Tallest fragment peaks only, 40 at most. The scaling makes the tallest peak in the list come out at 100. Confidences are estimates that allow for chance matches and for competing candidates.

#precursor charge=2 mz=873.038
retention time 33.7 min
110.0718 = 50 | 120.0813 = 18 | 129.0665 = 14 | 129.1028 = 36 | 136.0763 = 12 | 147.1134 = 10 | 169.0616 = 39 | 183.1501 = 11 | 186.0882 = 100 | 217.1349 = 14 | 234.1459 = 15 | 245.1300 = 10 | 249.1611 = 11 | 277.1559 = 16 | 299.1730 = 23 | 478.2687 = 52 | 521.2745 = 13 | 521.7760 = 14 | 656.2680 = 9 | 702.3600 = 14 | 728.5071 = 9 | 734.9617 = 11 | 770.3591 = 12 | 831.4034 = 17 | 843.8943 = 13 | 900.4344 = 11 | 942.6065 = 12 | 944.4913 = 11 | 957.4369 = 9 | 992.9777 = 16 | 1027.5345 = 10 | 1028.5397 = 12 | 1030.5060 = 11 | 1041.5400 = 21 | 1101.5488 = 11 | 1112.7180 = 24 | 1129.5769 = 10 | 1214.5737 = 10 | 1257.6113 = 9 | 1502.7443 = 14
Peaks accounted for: y1 = 147.11, y7 = 728.51, y9 = 942.61, y11 = 1112.72, y14^2 = 734.96, b2 = 277.16, y1-H2O = 129.10, a2 = 249.16, imm(Y) = 136.08
Call: YLLDKGIVDGVLALKK
Match probability: 90%
Calculated monoisotopic mass: 1744.0499 Da
Intensity explained: 19%
Bond coverage: 5 of 15
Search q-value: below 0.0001
Source protein: F420-dependent formate dehydrogenase 1 subunit beta (fdhB1, Q6LXQ2)
Residues: 31-46
Species: Methanococcus maripaludis
Neutral mass: 1744.061 Da
Stretches of unproven order: Y1-L2, L3-K5, G6-I7, V8-D9, G10-K15
Likely also present: GQLFGPGRVDGPFPEHYEPFESPLESHPFSK, 4+, precursor 871.93. Ions: b2 = 186.09, y2 = 234.15, b3 = 299.17, y4 = 478.27, y6 = 702.36, y7 = 831.40, y8 = 944.49, b10 = 1027.53, y9 = 1041.54, y11 = 1257.61

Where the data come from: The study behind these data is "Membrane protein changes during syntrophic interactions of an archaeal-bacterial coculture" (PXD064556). Species in the dataset: Nitratidesulfovibrio vulgaris str. Hildenborough and Methanococcus maripaludis S2. Proteins were cut into peptides with trypsin. Acquisition details: instrument Orbitrap Exploris 480, fragmentation HCD.